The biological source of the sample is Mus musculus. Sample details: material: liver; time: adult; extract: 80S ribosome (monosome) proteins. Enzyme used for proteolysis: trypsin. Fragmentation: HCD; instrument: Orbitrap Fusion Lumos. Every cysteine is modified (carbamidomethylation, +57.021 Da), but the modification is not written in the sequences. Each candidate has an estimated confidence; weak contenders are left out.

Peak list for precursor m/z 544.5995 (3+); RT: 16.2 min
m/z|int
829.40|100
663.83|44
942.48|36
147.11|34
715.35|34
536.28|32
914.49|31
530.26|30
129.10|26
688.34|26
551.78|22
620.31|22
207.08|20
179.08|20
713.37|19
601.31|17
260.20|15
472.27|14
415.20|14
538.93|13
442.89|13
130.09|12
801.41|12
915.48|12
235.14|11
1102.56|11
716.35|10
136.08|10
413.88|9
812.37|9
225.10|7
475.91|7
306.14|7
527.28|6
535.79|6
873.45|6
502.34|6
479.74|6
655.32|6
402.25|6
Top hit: [Carbamyl]-YVSHGATGKGNDQVR
Reliability: 80%
Competing matches: anything else (prob. 20%)
Peak labels:
  663.83 y(13)^2+
  688.34 y(6)
  551.78 y(11)^2+
  620.31 y(12)^2+
  207.08 b(1)
  179.08 a(1)
  713.37 y(14)^2+
  538.93 prec-17^3+
  442.89 y(13)^3+
  1102.56 y(11)
  136.08 imm(Y)
  413.88 y(12)^3+
  475.91 y(14)^3+
  306.14 b(2)
  873.45 y(8)
  655.32 y(13)-17^2+
  402.25 y(3)